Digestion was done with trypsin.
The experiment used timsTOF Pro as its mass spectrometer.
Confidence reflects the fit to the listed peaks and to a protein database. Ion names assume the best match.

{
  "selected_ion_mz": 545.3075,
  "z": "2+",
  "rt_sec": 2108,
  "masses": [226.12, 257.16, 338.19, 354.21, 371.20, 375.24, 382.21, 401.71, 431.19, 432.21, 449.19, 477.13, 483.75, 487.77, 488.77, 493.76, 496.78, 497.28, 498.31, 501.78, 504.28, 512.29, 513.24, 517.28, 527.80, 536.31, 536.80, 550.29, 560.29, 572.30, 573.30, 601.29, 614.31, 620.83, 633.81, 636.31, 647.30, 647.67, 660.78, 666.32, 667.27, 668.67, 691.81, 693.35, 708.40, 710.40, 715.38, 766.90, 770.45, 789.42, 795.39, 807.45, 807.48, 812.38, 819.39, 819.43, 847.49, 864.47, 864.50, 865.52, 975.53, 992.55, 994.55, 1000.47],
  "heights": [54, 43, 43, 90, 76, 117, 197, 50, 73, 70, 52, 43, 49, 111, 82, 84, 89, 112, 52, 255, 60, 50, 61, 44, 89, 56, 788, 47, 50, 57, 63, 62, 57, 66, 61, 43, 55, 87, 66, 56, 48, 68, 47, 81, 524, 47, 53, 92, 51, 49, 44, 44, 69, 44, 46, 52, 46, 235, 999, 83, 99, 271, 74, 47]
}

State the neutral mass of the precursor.
Neutral mass = 2 × (m/z − 1.00728) = 1088.600 Da.

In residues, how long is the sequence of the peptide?
It has 10 residues.

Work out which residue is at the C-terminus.
R, that is, arginine.

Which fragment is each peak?
y3 +ISR	375.24
y6 +YGI	708.40
y7 +V	807.48
y8 +G	864.50
y9 +Q	992.55
y9++	496.78
b2 +PQ	226.12
b4 +GV	382.21
b7 +YGI	715.38
y9-NH3	975.53
y9-H2O++	487.77
prec-H2O++	536.31
prec-NH3++	536.80

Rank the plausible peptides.
PQGVYGIISR [confident, 98%]

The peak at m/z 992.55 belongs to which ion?
At m/z 992.55 the ion is y9, which denotes the last 9 residues (QGVYGIISR), charge 1+.